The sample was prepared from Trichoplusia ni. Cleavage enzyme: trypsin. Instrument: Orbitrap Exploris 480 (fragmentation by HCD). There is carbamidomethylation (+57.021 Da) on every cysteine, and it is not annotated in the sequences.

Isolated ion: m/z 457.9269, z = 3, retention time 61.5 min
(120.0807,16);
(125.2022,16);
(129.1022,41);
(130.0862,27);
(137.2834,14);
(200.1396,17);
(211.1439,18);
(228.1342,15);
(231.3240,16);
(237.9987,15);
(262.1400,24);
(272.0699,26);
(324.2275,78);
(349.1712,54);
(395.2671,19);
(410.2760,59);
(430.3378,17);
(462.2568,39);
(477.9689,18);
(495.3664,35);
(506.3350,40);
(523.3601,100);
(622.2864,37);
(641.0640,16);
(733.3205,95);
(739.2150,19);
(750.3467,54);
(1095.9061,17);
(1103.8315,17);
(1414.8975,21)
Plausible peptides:
- KAPLLVQCLSDK (very high)
Mods: only the fixed ones; Elemental formula: C60H106N16O18S; Monoisotopic mass: 1370.7592 Da; Backbone bonds with an ion: 8 of 11; Source protein: ubiquitinyl hydrolase 1 (LOC113492721, A0A7E5VD15); Position in protein: 1116-1127
Assignments: 129.10 -> y1-H2O, 130.09 -> y1-NH3, 200.14 -> b2, 211.14 -> int PL, 228.13 -> int VQ, 262.14 -> y2, 324.23 -> int PLL, 349.17 -> y3, 395.27 -> int APLL, 410.28 -> b4, 462.26 -> y4, 495.37 -> a5, 506.34 -> b5-NH3, 523.36 -> b5, 622.29 -> y5, 733.32 -> y6-NH3, 750.35 -> y6